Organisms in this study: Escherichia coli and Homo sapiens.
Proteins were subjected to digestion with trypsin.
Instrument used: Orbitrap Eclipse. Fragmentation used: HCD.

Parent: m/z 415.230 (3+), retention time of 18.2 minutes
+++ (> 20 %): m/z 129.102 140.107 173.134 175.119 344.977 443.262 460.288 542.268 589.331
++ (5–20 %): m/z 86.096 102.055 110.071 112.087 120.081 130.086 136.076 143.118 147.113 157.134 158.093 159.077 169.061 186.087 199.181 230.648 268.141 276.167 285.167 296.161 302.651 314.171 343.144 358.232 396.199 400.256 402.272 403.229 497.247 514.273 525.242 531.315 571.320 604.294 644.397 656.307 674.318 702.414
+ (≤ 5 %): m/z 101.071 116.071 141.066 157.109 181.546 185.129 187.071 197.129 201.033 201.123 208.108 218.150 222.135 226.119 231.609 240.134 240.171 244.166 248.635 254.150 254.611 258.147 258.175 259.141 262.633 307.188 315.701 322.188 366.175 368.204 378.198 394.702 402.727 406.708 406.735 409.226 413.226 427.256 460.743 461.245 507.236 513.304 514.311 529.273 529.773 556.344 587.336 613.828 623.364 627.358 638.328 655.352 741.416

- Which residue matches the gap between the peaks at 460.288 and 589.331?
  Subtraction gives 129.043, which matches the residue mass of glutamate (E) (129.043).

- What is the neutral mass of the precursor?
  The neutral mass is 1242.668 Da, from (m/z − 1.00728) × 3.

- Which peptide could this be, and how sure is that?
  1. QRQELEK[Propionyl]TR: 0.90

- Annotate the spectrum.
  y1: 175.119
y2: 276.167
y3: 460.288
y3^2: 230.648
y4: 589.331
y5: 702.414
b2: 285.167
b3: 413.226
b4: 542.268
b5: 655.352
y1-H2O: 157.109
y1-NH3: 158.093
y2-NH3: 259.141
y3-NH3: 443.262
y3-NH3^2: 222.135
y4-H2O: 571.320
b2-NH3: 268.141
b3-NH3: 396.199
b4-NH3: 525.242
b4-H2O^2: 262.633
b5-NH3: 638.328
a1: 101.071
a4: 514.273
a5: 627.358
precursor-H2O^3: 409.226
int(LEK[Propionyl]): 427.256
L/I immonium: 86.096
E immonium: 102.055
R-NH3 immonium: 112.087